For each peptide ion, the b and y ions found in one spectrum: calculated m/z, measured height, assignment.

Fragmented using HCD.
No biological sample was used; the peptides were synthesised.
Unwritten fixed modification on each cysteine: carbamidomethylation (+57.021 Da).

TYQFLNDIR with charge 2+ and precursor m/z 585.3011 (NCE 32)
• 175.12 — 0.160 (y1);
• 265.12 — 0.260 (b2);
• 288.20 — 0.940 (y2);
• 315.68 — 0.030 (y5²⁺);
• 389.22 — 0.020 (y6²⁺);
• 393.18 — 0.140 (b3);
• 403.23 — 0.090 (y3);
• 517.27 — 0.300 (y4);
• 540.25 — 0.040 (b4);
• 630.36 — 0.450 (y5);
• 777.43 — 1.000 (y6);
• 905.48 — 0.910 (y7);
• 1068.55 — 0.030 (y8)

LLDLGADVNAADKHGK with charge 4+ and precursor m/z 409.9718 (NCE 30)
• 147.11 — 0.260 (y1);
• 204.13 — 0.350 (y2);
• 227.18 — 0.330 (b2);
• 292.66 — 0.040 (y5²⁺);
• 328.18 — 0.250 (y6²⁺);
• 341.19 — 0.540 (y3);
• 342.20 — 1.000 (b3);
• 363.70 — 0.400 (y7²⁺);
• 420.72 — 0.910 (y8²⁺);
• 455.29 — 0.120 (b4);
• 469.29 — 0.310 (y4);
• 470.25 — 0.600 (y9²⁺);
• 512.31 — 0.360 (b5);
• 527.77 — 0.680 (y10²⁺);
• 563.29 — 0.210 (y11²⁺);
• 584.32 — 0.360 (y5);
• 591.80 — 0.340 (y12²⁺);
• 648.34 — 0.080 (y13²⁺);
• 648.84 — 0.040 (b13²⁺);
• 655.35 — 0.670 (y6);
• 698.37 — 0.170 (b7);
• 705.85 — 0.050 (y14²⁺);
• 726.39 — 0.420 (y7);
• 840.43 — 0.500 (y8)

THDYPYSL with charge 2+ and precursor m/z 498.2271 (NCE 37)
• 110.07 — 0.110 (immonium H);
• 132.10 — 0.590 (y1);
• 219.13 — 0.510 (y2);
• 239.11 — 0.560 (b2);
• 307.63 — 0.010 (b5²⁺);
• 354.14 — 1.000 (b3);
• 517.20 — 0.720 (b4);
• 614.26 — 0.190 (b5);
• 777.32 — 0.040 (b6)

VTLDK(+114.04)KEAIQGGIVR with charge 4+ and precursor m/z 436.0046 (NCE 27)
• 175.12 — 0.120 (y1);
• 194.14 — 0.030 (y3²⁺);
• 201.12 — 0.260 (b2);
• 222.65 — 0.020 (y4²⁺);
• 251.16 — 0.010 (y5²⁺);
• 274.19 — 0.360 (y2);
• 315.19 — 0.020 (y6²⁺);
• 387.27 — 0.140 (y3);
• 407.25 — 0.010 (y8²⁺);
• 429.23 — 0.020 (b4);
• 444.29 — 0.220 (y4);
• 464.76 — 0.010 (b7²⁺);
• 476.60 — 0.010 (y12³⁺);
• 500.28 — 0.080 (b8²⁺);
• 501.31 — 1.000 (y5);
• 514.30 — 0.050 (y13³⁺);
• 535.82 — 0.020 (y10²⁺);
• 547.98 — 0.020 (y14³⁺);
• 556.82 — 0.060 (b9²⁺);
• 629.37 — 0.170 (y6);
• 656.89 — 0.020 (y11²⁺);
• 671.37 — 0.020 (b5);
• 677.87 — 0.010 (b12²⁺);
• 714.40 — 0.050 (y12²⁺);
• 928.51 — 0.010 (b7);
• 999.55 — 0.030 (b8)

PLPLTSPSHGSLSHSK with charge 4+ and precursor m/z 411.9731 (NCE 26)
• 147.11 — 0.050 (y1);
• 211.14 — 0.720 (b2);
• 234.14 — 0.150 (y2);
• 284.82 — 0.030 (y8³⁺);
• 308.20 — 0.120 (b3);
• 346.18 — 0.140 (y10³⁺);
• 358.19 — 0.030 (y7²⁺);
• 371.20 — 0.050 (y3);
• 375.19 — 0.060 (y11³⁺);
• 421.28 — 0.150 (b4);
• 426.72 — 0.290 (y8²⁺);
• 458.24 — 0.100 (y4);
• 470.24 — 0.150 (y9²⁺);
• 471.25 — 0.020 (b14³⁺);
• 478.92 — 0.850 (y14³⁺);
• 518.76 — 1.000 (y10²⁺);
• 522.33 — 0.050 (b5);
• 562.28 — 0.520 (y11²⁺);
• 571.32 — 0.040 (y5);
• 612.80 — 0.730 (y12²⁺);
• 658.35 — 0.070 (y6);
• 669.34 — 0.330 (y13²⁺);
• 715.37 — 0.320 (y7);
• 852.43 — 0.070 (y8);
• 939.46 — 0.060 (y9);
• 1036.52 — 0.060 (y10)

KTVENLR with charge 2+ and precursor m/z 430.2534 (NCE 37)
• 175.12 — 0.430 (y1);
• 288.20 — 0.060 (y2);
• 402.25 — 0.260 (y3);
• 531.29 — 0.230 (y4);
• 630.36 — 0.660 (y5);
• 731.40 — 1.000 (y6)

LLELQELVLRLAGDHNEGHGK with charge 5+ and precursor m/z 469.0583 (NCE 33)
• 147.11 — 0.110 (y1);
• 204.13 — 0.190 (y2);
• 227.18 — 0.500 (b2);
• 341.19 — 0.060 (y3);
• 356.22 — 0.500 (b3);
• 389.68 — 0.160 (y7²⁺);
• 398.21 — 0.110 (y4);
• 447.20 — 0.020 (y8²⁺);
• 468.58 — 0.250 (y13³⁺);
• 469.30 — 1.000 (b4);
• 501.60 — 0.320 (y14³⁺);
• 527.26 — 0.090 (y5);
• 539.29 — 0.220 (y15³⁺);
• 582.31 — 0.110 (y16³⁺);
• 641.30 — 0.200 (y6);
• 702.36 — 0.140 (y13²⁺);
• 751.89 — 0.120 (y14²⁺);
• 778.36 — 0.030 (y7);
• 808.44 — 0.020 (y15²⁺);
• 839.49 — 0.090 (b7);
• 872.96 — 0.040 (y16²⁺)

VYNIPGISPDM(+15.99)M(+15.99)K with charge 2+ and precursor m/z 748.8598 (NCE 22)
• 263.14 — 0.050 (b2);
• 377.18 — 0.470 (b3);
• 441.18 — 0.010 (y3);
• 490.27 — 0.250 (b4);
• 504.23 — 0.100 (y9²⁺);
• 560.77 — 0.030 (y10²⁺);
• 587.32 — 0.010 (b5);
• 617.79 — 0.020 (y11²⁺);
• 653.26 — 0.080 (y5);
• 699.33 — 0.020 (y12²⁺);
• 740.30 — 0.080 (y6);
• 757.42 — 0.040 (b7);
• 844.46 — 0.030 (b8);
• 910.40 — 0.040 (y8);
• 1007.45 — 1.000 (y9);
• 1120.54 — 0.030 (y10);
• 1234.58 — 0.030 (y11)

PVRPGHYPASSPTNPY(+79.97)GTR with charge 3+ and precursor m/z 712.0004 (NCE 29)
• 322.68 — 0.240 (b6²⁺);
• 337.14 — 0.130 (y5²⁺);
• 353.23 — 0.160 (b3);
• 394.16 — 0.070 (y6²⁺);
• 404.22 — 0.420 (b7²⁺);
• 452.74 — 0.220 (b8²⁺);
• 488.26 — 0.390 (b9²⁺);
• 493.21 — 0.510 (y8²⁺);
• 531.78 — 0.220 (b10²⁺);
• 536.73 — 0.150 (y9²⁺);
• 575.29 — 0.260 (b11²⁺);
• 644.36 — 0.460 (b6);
• 664.29 — 0.880 (y12²⁺);
• 673.27 — 0.570 (y5);
• 674.34 — 0.100 (b13²⁺);
• 731.37 — 0.310 (b14²⁺);
• 745.82 — 0.160 (y13²⁺);
• 787.31 — 0.240 (y6);
• 807.43 — 1.000 (b7);
• 888.36 — 0.190 (y7);
• 891.39 — 0.050 (y16²⁺);
• 985.41 — 0.860 (y8);
• 1072.45 — 0.230 (y9);
• 1149.58 — 0.230 (b11);
• 1159.48 — 0.270 (y10);
• 1230.52 — 0.060 (y11);
• 1327.57 — 0.240 (y12)